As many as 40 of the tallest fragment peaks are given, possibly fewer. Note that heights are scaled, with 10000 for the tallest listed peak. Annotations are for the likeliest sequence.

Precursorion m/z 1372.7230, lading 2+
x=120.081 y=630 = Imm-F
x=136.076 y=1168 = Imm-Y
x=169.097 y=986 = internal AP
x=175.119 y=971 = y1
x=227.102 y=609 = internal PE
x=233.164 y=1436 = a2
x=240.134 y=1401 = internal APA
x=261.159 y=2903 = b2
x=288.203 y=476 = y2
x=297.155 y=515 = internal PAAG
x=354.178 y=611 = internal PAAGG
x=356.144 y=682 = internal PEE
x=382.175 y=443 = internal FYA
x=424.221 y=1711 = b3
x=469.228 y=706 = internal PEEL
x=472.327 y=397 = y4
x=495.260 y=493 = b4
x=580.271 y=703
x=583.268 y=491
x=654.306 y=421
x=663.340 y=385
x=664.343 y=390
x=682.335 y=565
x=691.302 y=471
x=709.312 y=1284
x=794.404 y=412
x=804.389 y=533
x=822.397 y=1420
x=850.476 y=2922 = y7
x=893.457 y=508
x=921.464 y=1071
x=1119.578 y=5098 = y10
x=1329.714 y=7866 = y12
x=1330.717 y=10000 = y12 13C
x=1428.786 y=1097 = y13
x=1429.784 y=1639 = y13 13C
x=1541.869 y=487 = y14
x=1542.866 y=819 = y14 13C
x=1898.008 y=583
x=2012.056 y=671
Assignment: LFYAPAAGGPEELVPIPGN[Deamidated]TNYAILR (90%)
Mods: deamidation on N19
Chemical formula: C128H194N30O37
Monoisotopic mass: 2743.4221 Da
Error: +3.4 ppm
Matched intensity: 82%
Bonds covered: 11 of 25
Source protein: Collagen alpha-1(XII) chain (COL12A1, Q99715)
Order not shown by the fragments: L1-F2, P5-E12, P15-I16, P17-N19, T20-Y22, A23-I24

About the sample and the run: This sample is of Homo sapiens origin. The sample: material: breast tumour tissue (FFPE) spiked with super-SILAC mix. Digestion enzyme: trypsin. Spectra were acquired by HCD fragmentation.